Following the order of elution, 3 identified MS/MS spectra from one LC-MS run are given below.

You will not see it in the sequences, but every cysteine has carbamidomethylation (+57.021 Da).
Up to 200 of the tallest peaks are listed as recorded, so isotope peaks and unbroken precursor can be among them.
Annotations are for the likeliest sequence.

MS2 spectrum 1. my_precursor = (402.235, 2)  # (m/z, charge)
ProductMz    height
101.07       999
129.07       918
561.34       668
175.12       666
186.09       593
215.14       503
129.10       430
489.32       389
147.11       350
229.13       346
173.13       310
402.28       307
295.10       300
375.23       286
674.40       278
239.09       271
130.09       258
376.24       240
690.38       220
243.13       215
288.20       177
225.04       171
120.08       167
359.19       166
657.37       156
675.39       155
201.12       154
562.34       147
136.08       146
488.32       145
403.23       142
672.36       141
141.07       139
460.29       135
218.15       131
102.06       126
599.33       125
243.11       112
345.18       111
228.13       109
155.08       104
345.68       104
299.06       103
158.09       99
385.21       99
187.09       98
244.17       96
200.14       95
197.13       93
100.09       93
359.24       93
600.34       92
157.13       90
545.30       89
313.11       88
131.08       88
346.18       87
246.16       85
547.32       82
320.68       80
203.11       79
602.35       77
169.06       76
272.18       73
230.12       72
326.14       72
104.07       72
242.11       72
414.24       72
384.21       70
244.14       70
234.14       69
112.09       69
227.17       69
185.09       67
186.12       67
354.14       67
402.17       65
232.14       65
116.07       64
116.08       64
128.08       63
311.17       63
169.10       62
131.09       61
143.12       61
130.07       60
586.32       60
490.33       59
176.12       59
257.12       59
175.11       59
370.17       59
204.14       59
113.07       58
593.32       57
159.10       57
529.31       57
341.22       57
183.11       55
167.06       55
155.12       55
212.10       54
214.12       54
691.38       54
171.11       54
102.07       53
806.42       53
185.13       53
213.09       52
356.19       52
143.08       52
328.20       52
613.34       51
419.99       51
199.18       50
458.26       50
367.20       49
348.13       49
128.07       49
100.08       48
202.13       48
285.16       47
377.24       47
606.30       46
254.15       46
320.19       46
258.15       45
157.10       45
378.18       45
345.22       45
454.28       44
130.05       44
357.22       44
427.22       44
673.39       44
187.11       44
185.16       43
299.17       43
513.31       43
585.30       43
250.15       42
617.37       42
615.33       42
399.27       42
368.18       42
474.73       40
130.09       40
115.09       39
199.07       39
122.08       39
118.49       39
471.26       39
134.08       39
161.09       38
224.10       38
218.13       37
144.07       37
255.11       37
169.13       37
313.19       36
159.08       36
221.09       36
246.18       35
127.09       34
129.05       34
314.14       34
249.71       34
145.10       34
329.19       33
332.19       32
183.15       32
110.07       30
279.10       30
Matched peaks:
m/z 561.34: y5
m/z 175.12: y1
m/z 215.14: a2
m/z 229.13: y2-NH3
m/z 690.38: y6
m/z 243.13: b2
m/z 562.34: y5 isotope
m/z 672.36: y6-H2O
m/z 460.29: y4
m/z 102.06: imm. E
m/z 158.09: y1-NH3
m/z 359.24: y3
m/z 246.16: y2
m/z 244.14: b2 isotope
m/z 112.09: imm. R-NH3
m/z 176.12: y1 isotope
m/z 691.38: y6 isotope
m/z 427.22: b4-H2O
Leading candidate: LETTLAR 95%
Molecular formula: C34H62N10O12
Likely also present: GAGQISIR/2 at m/z 401.23, with b2 129.07, b3 186.09, y2 288.20, b4 314.14, y3 375.23, y4 488.32

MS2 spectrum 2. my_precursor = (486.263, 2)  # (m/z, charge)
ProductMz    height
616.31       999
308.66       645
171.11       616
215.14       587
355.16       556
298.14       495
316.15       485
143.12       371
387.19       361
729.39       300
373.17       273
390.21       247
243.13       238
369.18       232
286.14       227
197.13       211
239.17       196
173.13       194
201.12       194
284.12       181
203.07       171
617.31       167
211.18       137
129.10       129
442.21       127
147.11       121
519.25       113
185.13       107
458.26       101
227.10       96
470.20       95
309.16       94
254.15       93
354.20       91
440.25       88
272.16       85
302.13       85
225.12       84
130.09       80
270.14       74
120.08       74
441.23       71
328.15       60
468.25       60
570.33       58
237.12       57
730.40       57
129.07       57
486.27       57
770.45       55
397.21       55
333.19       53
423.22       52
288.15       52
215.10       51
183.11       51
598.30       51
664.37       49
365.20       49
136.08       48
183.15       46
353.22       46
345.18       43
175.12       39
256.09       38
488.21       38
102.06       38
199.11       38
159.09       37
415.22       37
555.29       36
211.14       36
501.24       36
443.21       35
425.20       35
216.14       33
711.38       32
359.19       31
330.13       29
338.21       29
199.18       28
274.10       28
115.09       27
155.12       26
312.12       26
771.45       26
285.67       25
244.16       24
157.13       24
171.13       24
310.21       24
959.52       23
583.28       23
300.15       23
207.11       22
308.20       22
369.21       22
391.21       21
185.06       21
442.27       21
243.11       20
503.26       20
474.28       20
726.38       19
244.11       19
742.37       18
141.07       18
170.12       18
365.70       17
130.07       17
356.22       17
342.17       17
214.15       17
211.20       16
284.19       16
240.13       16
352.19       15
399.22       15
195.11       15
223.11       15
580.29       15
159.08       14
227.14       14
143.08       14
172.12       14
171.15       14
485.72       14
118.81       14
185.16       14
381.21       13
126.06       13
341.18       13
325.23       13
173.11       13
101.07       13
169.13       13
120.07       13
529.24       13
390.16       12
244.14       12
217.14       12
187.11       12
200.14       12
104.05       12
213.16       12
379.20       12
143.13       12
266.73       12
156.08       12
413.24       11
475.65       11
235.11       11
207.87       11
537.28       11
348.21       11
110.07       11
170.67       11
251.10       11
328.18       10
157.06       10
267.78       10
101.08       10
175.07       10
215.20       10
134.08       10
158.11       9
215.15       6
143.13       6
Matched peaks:
m/z 616.31: y5
m/z 308.66: y5^2
m/z 215.14: a2
m/z 729.39: y6
m/z 390.21: y3
m/z 243.13: b2
m/z 284.12: int(PEG)
m/z 617.31: y5 isotope
m/z 129.10: y1-H2O
m/z 147.11: y1
m/z 519.25: y4
m/z 470.20: int(PEGW)
m/z 309.16: y5^2 isotope
m/z 225.12: b2-H2O
m/z 130.09: y1-NH3
m/z 730.40: y6 isotope
m/z 397.21: int(LPEG)
m/z 333.19: y2
m/z 598.30: y5-H2O
m/z 365.20: y6^2
m/z 102.06: a1
m/z 159.09: imm. W
m/z 501.24: y4-H2O
m/z 216.14: a2 isotope
m/z 711.38: y6-H2O
m/z 338.21: b3-H2O
m/z 391.21: y3 isotope
m/z 365.70: y6^2 isotope
m/z 244.14: b2 isotope
Leading candidate: EILPEGWK 98%
Molecular formula: C46H70N10O13

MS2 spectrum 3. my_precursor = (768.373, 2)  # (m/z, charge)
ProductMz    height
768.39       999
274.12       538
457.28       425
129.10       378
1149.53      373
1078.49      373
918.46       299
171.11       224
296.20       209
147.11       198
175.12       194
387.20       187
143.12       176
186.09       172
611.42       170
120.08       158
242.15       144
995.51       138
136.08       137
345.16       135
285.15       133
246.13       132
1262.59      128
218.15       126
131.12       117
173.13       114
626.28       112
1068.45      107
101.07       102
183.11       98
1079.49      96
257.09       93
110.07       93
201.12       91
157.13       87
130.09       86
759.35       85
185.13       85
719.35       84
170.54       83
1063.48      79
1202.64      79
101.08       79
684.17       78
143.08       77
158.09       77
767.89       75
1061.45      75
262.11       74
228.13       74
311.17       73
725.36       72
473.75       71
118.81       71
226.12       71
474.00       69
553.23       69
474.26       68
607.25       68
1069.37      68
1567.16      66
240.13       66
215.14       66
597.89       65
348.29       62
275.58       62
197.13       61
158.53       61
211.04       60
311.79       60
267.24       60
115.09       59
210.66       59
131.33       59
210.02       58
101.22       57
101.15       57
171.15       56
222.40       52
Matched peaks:
m/z 274.12: b2
m/z 457.28: y5
m/z 129.10: y1-H2O
m/z 1149.53: y11
m/z 1078.49: y10
m/z 918.46: y9
m/z 147.11: y1
m/z 387.20: b3
m/z 120.08: imm. F
m/z 345.16: int(CLA)
m/z 246.13: a2
m/z 218.15: y2
m/z 101.07: imm. Q
m/z 1079.49: y10 isotope
m/z 201.12: y2-NH3
m/z 130.09: y1-NH3
m/z 1061.45: b9-H2O
m/z 240.13: int(PAA)
Leading candidate: ICLACGEFQPAAAK 95%
Molecular formula: C66H106N18O20S2

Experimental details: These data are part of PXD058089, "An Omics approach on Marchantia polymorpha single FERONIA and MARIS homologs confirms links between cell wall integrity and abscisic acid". The sample analysed here came from Marchantia polymorpha. Conditions of this sample: run type: fraction series; material: thallus with rhizoids; pooled conditions: Tak-1, Tak-2, Mpfer-1, Mpmri-1; extract: strong cation exchange fractionation; fraction: SCX fraction 6. Digested with trypsin. Run on Q Exactive Plus, fragmented with HCD.